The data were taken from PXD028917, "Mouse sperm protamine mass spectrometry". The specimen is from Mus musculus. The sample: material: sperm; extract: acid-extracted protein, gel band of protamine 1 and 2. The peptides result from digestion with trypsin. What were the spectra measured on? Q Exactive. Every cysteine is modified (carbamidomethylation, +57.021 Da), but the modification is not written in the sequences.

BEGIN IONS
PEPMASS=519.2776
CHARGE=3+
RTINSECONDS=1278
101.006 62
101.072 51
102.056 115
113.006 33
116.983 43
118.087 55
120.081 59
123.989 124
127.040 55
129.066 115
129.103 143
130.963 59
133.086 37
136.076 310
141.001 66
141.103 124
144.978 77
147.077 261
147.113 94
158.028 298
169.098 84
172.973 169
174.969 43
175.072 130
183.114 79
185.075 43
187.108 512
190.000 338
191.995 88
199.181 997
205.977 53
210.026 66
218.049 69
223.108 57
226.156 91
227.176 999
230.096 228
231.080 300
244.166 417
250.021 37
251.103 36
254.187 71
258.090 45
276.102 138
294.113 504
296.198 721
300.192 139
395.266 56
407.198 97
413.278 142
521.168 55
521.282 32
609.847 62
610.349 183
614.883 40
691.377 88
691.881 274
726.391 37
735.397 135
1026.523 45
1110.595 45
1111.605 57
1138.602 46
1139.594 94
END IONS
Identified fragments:
244.166,y2
136.076,Imm-Y
147.077,a2
129.103,y1-H2O
175.072,b2
102.056,Imm-E
147.113,y1
226.156,y2-H2O
691.377,y11(2+)
609.847,y10(2+)
120.081,Imm-F
101.072,Imm-Q
Suggested sequence: SSYLRFSTEQLPK [likely]
Measured neutral mass: 1554.811 Da